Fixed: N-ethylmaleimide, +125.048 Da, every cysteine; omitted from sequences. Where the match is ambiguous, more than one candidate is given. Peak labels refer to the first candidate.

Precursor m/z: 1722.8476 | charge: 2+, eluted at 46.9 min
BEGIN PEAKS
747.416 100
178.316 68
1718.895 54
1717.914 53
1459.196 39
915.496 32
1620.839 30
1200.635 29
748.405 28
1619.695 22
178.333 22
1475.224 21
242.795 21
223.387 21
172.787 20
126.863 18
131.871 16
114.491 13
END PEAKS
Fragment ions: {"747.416": "y7", "915.496": "y9 +PA", "1200.635": "y12 +PST", "1620.839": "y16", "1717.914": "y17 +P"}
Match: VVESNPSSPAPASTASASSPPPPEPSTPAPPPPPSR
Posterior probability: 60%
Close rivals: none of these 40%
Neutral mass: 3443.681 Da

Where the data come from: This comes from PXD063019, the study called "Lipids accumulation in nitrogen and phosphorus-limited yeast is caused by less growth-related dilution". Species listed for the study: Yarrowia lipolytica and Rhodotorula toruloides. Enzyme used for proteolysis: trypsin. Which fragmentation method? HCD.